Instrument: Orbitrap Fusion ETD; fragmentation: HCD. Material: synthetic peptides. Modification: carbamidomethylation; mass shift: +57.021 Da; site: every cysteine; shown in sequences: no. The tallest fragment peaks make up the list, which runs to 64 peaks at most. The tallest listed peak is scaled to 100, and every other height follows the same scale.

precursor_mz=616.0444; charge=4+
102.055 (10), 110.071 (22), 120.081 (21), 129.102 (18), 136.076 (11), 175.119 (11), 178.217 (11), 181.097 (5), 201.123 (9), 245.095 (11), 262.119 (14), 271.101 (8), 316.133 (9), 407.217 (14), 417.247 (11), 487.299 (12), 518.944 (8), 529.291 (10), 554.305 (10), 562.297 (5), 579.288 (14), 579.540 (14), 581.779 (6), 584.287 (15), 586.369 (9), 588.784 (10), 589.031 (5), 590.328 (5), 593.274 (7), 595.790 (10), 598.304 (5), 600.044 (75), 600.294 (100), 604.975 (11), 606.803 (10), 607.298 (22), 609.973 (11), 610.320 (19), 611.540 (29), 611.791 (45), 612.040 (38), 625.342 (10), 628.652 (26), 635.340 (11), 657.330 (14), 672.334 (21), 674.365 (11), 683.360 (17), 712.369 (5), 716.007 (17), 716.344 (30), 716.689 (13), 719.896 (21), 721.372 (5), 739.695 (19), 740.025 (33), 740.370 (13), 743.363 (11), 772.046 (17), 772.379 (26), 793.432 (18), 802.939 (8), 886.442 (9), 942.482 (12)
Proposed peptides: {"M(ox)PAMMAEELKKEQDTSAHLER": "80%", "MPAMM(ox)AEELKKEQDTSAHLER": "10%", "MPAM(ox)MAEELKKEQDTSAHLER": "10%"}
Too few site-determining ions to place the modification firmly.
Precursor neutral mass: 2460.148 Da
Fragment annotation (top candidate): imm(E) (102.055) | imm(H) (110.071) | y1 (175.119) | b2-CH4SO (181.097) | b2 (245.095) | b3 (316.133) | y7++ (407.217) | y3 (417.247) | y13+++ (518.944) | y4 (554.305) | y20++++ (579.288) | y20++++ M+1 (579.540) | y10++ (593.274) | precursor-CH4SO++++ (600.044) | precursor-CH4SO++++ M+1 (600.294) | y15+++ (604.975) | precursor-H2O++++ (611.540) | precursor-NH3++++ (611.791) | precursor-NH3++++ M+1 (612.040) | y5 (625.342) | y16+++ (628.652) | y11++ (657.330) | y17+++ (672.334) | y6 (712.369) | y18+++ (716.007) | y18+++ M+1 (716.344) | y18+++ M+2 (716.689) | y12++ (721.372) | y19+++ (739.695) | y19+++ M+1 (740.025) | y19+++ M+2 (740.370) | y20+++ (772.046) | y20+++ M+1 (772.379) | y16++ (942.482)